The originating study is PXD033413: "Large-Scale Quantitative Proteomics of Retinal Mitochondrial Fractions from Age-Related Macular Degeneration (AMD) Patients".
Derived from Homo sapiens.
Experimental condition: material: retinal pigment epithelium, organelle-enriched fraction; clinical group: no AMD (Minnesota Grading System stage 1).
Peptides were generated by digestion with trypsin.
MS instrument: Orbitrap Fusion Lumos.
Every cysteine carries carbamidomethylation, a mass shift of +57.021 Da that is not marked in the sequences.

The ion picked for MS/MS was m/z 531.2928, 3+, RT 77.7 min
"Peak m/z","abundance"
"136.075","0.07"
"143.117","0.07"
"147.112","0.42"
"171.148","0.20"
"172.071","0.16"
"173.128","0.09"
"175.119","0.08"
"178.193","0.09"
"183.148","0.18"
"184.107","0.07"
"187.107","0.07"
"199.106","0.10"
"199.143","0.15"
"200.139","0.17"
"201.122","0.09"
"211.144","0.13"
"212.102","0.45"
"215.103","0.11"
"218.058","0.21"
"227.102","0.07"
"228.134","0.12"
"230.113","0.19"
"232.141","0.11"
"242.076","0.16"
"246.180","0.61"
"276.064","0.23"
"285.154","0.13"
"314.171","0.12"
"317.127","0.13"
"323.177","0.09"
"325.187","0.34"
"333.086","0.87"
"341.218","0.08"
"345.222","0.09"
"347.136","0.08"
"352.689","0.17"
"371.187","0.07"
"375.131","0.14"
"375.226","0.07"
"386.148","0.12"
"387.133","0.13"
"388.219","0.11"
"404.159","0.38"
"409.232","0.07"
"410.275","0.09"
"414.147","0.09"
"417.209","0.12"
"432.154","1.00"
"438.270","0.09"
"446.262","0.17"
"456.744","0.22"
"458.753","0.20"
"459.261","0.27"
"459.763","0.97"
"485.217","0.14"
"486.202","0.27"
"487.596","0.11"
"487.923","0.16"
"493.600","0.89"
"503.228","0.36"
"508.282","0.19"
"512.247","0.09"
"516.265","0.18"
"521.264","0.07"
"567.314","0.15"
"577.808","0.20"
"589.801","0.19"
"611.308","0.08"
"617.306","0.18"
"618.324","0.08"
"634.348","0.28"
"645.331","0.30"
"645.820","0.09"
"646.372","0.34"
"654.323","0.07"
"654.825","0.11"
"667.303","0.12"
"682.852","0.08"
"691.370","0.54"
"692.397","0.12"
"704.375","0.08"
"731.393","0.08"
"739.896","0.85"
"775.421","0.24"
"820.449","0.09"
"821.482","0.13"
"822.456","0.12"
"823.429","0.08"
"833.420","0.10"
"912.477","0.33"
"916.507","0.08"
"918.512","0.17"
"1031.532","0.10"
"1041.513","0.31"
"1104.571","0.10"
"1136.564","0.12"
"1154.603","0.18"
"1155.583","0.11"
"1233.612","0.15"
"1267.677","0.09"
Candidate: LPNLLEHESLAEVK (99%)
Molecular formula: C71H118N18O23
Calculated monoisotopic mass: 1590.8617 Da
Intensity explained: 37%
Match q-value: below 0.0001
Organism: Homo sapiens
Order not fixed by the main ion series: S9-L10
Labelled peaks:
147.112: y1
183.148: a2
211.144: b2
246.180: y2
314.171: int. LAE
325.187: b3
341.218: int. NLL
375.226: y3
388.219: y7^2+
409.232: b7^2+
410.275: a4
438.270: b4
446.262: y4
456.744: y8^2+
493.600: y13^3+
521.264: y9^2+
567.314: int. PNLLE
577.808: y10^2+
634.348: y11^2+
646.372: y6
682.852: y12-17^2+
691.370: y12^2+
704.375: int. PNLLEH
739.896: y13^2+
775.421: y7
912.477: y8
1041.513: y9
1154.603: y10
1267.677: y11